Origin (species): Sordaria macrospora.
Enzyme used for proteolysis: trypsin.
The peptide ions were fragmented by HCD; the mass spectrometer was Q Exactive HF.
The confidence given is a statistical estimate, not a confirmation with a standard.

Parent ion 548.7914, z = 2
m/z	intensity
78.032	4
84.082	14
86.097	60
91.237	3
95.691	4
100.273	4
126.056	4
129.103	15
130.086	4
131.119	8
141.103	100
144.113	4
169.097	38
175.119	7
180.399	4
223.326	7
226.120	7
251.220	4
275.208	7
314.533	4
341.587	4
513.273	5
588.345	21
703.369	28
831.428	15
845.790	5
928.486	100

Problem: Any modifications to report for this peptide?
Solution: No, there is none to report.

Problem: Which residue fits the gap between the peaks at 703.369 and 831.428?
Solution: With a residue mass of 128.059, glutamine (Q) matches the gap of 128.059.

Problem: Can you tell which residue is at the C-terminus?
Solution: Arginine, symbol R.

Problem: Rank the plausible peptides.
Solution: APPQDVNLSR - 99%

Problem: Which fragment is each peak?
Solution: 175.119 -> y_1, 588.345 -> y_5, 703.369 -> y_6, 831.428 -> y_7, 928.486 -> y_8, 513.273 -> y_9^2+, 169.097 -> b_2, 141.103 -> a_2, 226.120 -> int PQ, 86.097 -> L/I immonium

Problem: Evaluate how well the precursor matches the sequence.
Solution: Calculated m/z 548.7909 implies an error of +0.9 ppm.

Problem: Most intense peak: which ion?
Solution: The m/z 928.486 peak is y_8, meaning the last 8 residues (PQDVNLSR), charge 1+.